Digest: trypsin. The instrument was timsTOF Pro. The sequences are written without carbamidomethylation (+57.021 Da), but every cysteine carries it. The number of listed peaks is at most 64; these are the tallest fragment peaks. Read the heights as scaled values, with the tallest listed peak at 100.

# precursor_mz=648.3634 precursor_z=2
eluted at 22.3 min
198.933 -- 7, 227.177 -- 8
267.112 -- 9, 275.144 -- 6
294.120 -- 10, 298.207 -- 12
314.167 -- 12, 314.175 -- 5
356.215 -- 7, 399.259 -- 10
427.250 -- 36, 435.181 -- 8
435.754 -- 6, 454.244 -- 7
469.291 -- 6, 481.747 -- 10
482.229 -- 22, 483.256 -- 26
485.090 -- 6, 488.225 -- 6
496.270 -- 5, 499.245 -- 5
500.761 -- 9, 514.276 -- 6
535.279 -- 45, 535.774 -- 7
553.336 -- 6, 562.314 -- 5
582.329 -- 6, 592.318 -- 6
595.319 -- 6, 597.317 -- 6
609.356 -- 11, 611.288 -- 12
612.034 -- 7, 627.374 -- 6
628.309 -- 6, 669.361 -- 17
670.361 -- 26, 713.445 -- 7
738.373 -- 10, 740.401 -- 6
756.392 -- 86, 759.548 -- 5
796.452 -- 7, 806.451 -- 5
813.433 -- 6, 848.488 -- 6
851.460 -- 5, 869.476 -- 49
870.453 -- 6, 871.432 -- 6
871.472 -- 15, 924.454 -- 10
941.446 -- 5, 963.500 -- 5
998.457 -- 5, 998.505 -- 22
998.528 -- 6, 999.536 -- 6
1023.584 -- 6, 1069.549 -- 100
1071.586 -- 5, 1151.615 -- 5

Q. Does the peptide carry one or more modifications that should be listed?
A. No modification to report.

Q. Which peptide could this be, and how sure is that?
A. LLAEISSVAHQK
Est. probability: 99%

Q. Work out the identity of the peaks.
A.
  483.256 y4
  582.329 y5
  669.361 y6
  756.392 y7
  869.476 y8
  998.528 y9
  1069.549 y10
  535.279 y10^2
  227.177 b2
  298.207 b3
  427.250 b4
  627.374 b6
  738.373 y7-H2O
  851.460 y8-H2O
  609.356 b6-H2O
  399.259 a4
  314.167 int. LAE
  999.536 y9 isotope

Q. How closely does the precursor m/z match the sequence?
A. The theoretical m/z is 648.3695, which gives an error of -9.4 ppm.

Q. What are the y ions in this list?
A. y4, y5, y6, y7, y8, y9 and y10.

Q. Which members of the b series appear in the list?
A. b2, b3, b4 and b6.